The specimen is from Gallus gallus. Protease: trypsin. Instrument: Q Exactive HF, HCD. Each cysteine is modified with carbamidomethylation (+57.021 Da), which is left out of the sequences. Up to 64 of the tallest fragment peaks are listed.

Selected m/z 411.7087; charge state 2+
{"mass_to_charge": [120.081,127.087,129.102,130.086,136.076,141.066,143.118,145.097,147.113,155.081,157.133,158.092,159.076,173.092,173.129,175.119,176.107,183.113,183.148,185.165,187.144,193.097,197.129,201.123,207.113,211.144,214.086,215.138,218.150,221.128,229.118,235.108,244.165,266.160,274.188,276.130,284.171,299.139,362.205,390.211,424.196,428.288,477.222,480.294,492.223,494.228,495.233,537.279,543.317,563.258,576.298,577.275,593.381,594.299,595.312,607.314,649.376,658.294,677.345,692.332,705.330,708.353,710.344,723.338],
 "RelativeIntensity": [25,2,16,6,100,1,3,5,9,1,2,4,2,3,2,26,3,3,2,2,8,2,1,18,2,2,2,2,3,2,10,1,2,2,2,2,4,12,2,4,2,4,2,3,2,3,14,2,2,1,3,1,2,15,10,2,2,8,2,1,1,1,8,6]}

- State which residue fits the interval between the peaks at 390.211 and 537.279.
  The gap amounts to 147.068; the matching residue is phenylalanine (F) at residue mass 147.068.

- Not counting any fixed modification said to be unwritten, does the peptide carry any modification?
  No.

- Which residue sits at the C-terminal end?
  Arginine (R).

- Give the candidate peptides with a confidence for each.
  VEGFGSAR 99%

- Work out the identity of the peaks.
  imm F at 120.08 | y1-NH3+ at 158.09 | y1+ at 175.12 | a2+ at 201.12 | b2+ at 229.12 | y4+ at 390.21 | y5+ at 537.28 | y6-NH3+ at 577.28 | y6+ at 594.30 | y7-H2O+ at 705.33 | y7+ at 723.34

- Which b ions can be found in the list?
  b2.

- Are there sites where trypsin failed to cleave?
  None were missed.

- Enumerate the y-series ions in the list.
  y1, y4, y5, y6 and y7.